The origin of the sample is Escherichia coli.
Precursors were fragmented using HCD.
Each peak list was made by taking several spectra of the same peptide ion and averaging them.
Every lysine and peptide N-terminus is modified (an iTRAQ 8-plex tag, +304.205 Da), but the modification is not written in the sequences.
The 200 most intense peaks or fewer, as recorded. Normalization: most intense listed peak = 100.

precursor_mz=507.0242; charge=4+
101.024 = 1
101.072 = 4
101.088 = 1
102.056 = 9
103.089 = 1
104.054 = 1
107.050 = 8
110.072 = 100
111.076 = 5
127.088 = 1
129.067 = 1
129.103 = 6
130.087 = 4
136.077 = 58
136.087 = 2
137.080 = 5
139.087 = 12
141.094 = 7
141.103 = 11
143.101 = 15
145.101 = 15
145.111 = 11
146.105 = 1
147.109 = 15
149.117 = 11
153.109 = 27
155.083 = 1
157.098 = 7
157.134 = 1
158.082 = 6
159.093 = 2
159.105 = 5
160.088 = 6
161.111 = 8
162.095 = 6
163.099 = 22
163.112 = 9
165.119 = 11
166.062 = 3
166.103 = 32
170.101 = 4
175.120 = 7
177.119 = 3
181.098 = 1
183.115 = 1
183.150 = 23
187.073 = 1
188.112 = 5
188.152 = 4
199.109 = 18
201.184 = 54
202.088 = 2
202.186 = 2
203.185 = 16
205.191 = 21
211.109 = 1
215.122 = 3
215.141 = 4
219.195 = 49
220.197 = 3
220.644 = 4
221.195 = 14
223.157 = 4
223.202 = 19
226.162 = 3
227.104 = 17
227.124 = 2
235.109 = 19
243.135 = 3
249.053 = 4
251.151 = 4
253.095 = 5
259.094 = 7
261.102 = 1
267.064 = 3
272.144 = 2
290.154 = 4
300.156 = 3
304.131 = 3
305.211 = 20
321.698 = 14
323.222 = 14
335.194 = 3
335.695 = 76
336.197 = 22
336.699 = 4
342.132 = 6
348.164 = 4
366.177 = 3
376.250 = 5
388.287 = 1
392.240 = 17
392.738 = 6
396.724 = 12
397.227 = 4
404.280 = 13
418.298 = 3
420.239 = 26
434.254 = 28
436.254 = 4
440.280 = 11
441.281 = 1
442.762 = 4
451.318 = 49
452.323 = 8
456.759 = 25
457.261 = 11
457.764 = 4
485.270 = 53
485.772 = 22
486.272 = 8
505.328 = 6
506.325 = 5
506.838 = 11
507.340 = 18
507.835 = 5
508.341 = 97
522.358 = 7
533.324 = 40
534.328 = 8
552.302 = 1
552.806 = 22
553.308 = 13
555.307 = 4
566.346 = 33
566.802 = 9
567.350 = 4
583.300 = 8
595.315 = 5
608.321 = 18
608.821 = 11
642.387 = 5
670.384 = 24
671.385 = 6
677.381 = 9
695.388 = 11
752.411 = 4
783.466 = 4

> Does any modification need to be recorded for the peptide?
The answer is no.

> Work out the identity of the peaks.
{"451.318": "y(1)+", "226.162": "y(1)++", "566.346": "y(2)+", "695.388": "y(3)+", "396.724": "y(4)++", "434.254": "b(1)+", "533.324": "b(2)+", "670.384": "b(3)+", "335.695": "b(3)++", "783.466": "b(4)+", "392.240": "b(4)++", "456.759": "b(5)++", "485.270": "b(6)++", "566.802": "b(7)++", "677.381": "y(3)-H2O+", "608.321": "b(8)-H2O++", "505.328": "a(2)+", "642.387": "a(3)+", "181.098": "internal TP-H2O", "187.073": "internal EG", "199.109": "internal TP", "215.141": "internal IE-CO", "223.157": "internal HI-CO", "227.104": "internal PE", "243.135": "internal IE", "251.151": "internal HI", "300.156": "internal IEG", "342.132": "internal PED", "102.056": "imm E", "110.072": "imm H", "136.077": "imm Y", "305.211": "whole tag", "111.076": "imm H isotope", "137.080": "imm Y isotope", "336.197": "b(3)++ isotope", "336.699": "b(3)++ 2nd isotope", "392.738": "b(4)++ isotope", "397.227": "y(4)++ isotope", "452.323": "y(1)+ isotope", "457.261": "b(5)++ isotope", "457.764": "b(5)++ 2nd isotope", "485.772": "b(6)++ isotope", "486.272": "b(6)++ 2nd isotope", "534.328": "b(2)+ isotope", "567.350": "y(2)+ isotope", "608.821": "b(8)-H2O++ isotope", "671.385": "b(3)+ isotope"}

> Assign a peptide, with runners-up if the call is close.
EVHIEGYTPEDK
Confidence: 0.99

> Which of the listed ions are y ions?
y1, y2, y3 and y4.